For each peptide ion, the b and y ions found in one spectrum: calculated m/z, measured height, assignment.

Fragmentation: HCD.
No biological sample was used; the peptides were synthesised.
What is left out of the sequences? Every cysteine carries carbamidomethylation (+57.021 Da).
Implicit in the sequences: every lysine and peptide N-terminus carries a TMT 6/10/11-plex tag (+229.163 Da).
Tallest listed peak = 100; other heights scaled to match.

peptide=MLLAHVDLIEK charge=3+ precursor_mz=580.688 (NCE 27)
945.5818; 13% y6
846.5134; 43% y5
795.4749; 8% b5
731.4865; 18% y4
682.8941; 13% b10^2
658.4160; 28% b4
618.4024; 52% y3
587.3788; 4% b3
561.8307; 74% b8^2
541.8240; 7% y7^2
505.2887; 100% b7^2
474.2948; 1% b2
473.2946; 1% y6^2
447.7753; 34% b6^2
398.2411; 75% b5^2
376.2757; 16% y1

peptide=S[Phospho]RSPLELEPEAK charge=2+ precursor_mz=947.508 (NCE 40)
1341.7463; 3% y10
1254.7142; 5% y9
1044.5775; 3% y7
915.5349; 11% y6
802.4508; 11% y5
673.4082; 100% y4
576.3555; 6% y3
447.3128; 51% y2
376.2757; 50% y1

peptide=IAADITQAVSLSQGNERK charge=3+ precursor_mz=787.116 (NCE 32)
1009.0474; 100% y17^2
880.4968; 100% y14^2
713.4395; 50% b5
600.3555; 100% b4
343.2543; 100% b1

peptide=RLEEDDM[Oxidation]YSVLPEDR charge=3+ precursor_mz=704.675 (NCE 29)
1483.6936; 3% b10
1240.5514; 11% y10
1134.5299; 2% b7
1125.5245; 18% y9
987.4944; 8% b6
978.4891; 15% y8
969.4536; 23% b14^2
911.9402; 31% b13^2
872.4675; 2% b5
815.4258; 30% y7
798.8925; 48% b11^2
742.3505; 41% b10^2
728.3937; 25% y6
692.8162; 34% b9^2
649.3002; 23% b8^2
629.3253; 29% y5
567.7686; 26% b7^2
516.2413; 50% y4
494.2509; 100% b6^2
436.7374; 67% b5^2
379.2239; 9% b4^2
315.1663; 2% y5^2
314.7026; 2% b3^2
290.1459; 40% y2
258.6243; 2% y4^2
175.1190; 27% y1

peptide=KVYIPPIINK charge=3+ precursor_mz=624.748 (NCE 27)
1023.6764; 2% y7
962.6439; 30% b4
910.5923; 31% y6
849.5599; 5% b3
813.5396; 12% y5
748.9839; 1% b9^2
716.4868; 3% y4
691.9624; 6% b8^2
635.4204; 14% b7^2
603.4027; 10% y3
530.3520; 14% b5^2
512.3419; 1% y7^2
490.3187; 8% y2
481.8256; 90% b4^2
455.7998; 100% y6^2
425.2836; 16% b3^2
407.2734; 3% y5^2
376.2757; 3% y1
343.7519; 3% b2^2
294.2177; 1% b1^2

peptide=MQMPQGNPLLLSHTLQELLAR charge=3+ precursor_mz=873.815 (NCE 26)
1603.9530; 8% y14
1539.8225; 10% b12
1452.7904; 11% b11
1393.8162; 29% y12
1339.7064; 17% b10
1280.7321; 62% y11
1226.6223; 17% b9
1223.1635; 15% b20^2
1187.6449; 17% b19^2
1167.6481; 84% y10
1131.1028; 17% b18^2
1130.1176; 8% y20^2
1080.6160; 59% y9
1074.5608; 19% b17^2
1016.4855; 100% b7
1010.0395; 15% b16^2
1000.5680; 29% y18^2
946.0102; 12% b15^2
943.5571; 65% y8
902.4426; 11% b6
889.4681; 42% b14^2
845.4211; 13% b5
842.5094; 43% y7
838.9443; 21% b13^2
802.4802; 47% y14^2
729.4254; 21% y6
697.4117; 18% y12^2
640.8697; 25% y11^2
620.3098; 52% b3
601.3668; 11% y5
584.3276; 38% y10^2
540.8116; 29% y9^2
489.2693; 14% b2
472.3242; 18% y4
361.2107; 8% b1
359.2401; 10% y3
246.1561; 10% y2
175.1190; 20% y1

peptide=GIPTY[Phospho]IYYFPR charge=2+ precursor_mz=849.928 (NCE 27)
1427.6849; 11% b9
1412.6650; 2% y10
1299.5809; 41% y9
1280.6166; 10% b8
1117.5532; 5% b7
954.4899; 4% b6
858.4509; 1% y6
745.3668; 3% y5
650.2941; 4% y9^2
598.3762; 1% b4
582.3035; 5% y4
419.2401; 24% y3
400.2757; 100% b2
287.1917; 12% b1
272.1717; 35% y2
175.1190; 4% y1

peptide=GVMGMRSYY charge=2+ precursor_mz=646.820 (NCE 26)
1006.4485; 21% y8
907.3801; 52% y7
776.3396; 25% y6
705.3625; 34% b5
574.3220; 29% b4
556.2831; 90% b8^2
517.3006; 26% b3
474.7515; 43% b7^2
431.2354; 100% b6^2
386.2601; 25% b2
345.1445; 21% y2
287.1917; 22% b1
182.0812; 17% y1

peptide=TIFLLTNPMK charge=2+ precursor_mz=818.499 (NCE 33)
1305.7802; 9% y9
1260.7223; 4% b9
1192.6962; 21% y8
1045.6277; 17% y7
1032.6292; 22% b7
932.5436; 33% y6
918.5862; 23% b6
819.4596; 67% y5
817.5385; 53% b5
718.4119; 40% y4
704.4544; 59% b4
604.3690; 100% y3
591.3704; 51% b3
507.3162; 5% y2
444.3019; 52% b2
376.2757; 41% y1
331.2179; 45% b1

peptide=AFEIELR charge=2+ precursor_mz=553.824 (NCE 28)
932.5291; 2% b6
819.4450; 21% b5
806.4407; 1% y6
690.4024; 5% b4
577.3184; 15% b3
530.3297; 8% y4
448.2757; 3% b2
301.2073; 9% b1
288.2030; 100% y2
175.1190; 24% y1

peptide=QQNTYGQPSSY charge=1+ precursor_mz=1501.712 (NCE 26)
1320.6382; 8% b10
1233.6061; 9% b9
1146.5741; 1% b8
1144.4906; 1% y10
1049.5214; 100% b7
921.4628; 12% b6
864.4413; 24% b5
701.3780; 11% b4
600.3303; 7% b3
486.2874; 5% b2
453.1980; 2% y4
358.2288; 3% b1